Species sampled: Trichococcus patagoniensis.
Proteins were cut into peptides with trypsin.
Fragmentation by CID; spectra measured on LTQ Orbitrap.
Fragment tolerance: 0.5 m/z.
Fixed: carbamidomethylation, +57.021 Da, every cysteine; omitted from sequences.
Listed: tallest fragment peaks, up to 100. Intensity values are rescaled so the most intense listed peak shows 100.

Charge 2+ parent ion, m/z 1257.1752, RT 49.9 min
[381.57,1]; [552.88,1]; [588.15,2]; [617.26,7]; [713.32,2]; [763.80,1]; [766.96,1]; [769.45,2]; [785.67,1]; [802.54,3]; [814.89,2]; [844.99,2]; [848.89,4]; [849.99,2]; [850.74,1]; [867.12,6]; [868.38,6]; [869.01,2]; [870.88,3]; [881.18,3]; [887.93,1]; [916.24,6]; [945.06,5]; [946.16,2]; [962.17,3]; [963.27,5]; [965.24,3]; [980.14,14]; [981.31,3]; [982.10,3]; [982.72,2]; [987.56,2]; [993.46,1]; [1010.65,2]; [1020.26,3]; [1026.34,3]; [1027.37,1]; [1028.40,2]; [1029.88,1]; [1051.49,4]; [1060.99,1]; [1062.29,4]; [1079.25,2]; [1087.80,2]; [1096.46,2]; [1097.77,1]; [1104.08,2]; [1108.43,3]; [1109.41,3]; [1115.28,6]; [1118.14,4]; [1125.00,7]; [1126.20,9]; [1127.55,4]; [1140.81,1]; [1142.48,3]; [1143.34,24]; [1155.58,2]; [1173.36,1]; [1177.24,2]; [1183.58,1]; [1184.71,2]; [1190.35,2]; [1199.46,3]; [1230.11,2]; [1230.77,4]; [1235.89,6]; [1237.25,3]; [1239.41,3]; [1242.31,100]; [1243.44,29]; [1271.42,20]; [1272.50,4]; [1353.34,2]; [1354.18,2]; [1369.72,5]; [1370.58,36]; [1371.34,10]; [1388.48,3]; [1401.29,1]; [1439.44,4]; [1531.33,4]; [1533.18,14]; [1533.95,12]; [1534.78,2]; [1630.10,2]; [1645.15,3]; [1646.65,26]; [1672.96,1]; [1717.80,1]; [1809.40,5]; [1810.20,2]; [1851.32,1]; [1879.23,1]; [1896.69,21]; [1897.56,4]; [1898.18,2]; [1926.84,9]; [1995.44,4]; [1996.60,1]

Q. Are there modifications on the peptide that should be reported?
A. Yes, list oxidation on M1.

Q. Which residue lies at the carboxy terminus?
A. K (lysine).

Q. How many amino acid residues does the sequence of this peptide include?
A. Number of residues: 21.

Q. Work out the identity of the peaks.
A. 868.38 y8+; 1242.31 y11+ +PYN; 1370.58 y12+ +Q; 1646.65 y14+ +LY; 1896.69 y16+ +SY; 617.26 b5+; 867.12 b7+ +SY; 980.14 b8+ +L; 1143.34 b9+ +Y; 1271.42 b10+ +Q; 1531.33 b12+ +PY; 1926.84 b16+; 1127.55 y10-H2O+; 962.17 b8-H2O+; 963.27 b8-NH3+; 1126.20 b9-NH3+; 1115.28 a9+; 981.31 b8+ isotope; 1243.44 y11+ isotope; 1272.50 b10+ isotope; 1897.56 y16+ isotope

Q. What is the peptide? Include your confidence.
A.
- M[Oxidation]NQQVSYLYQPYNPAILTLIK | almost certain, 99%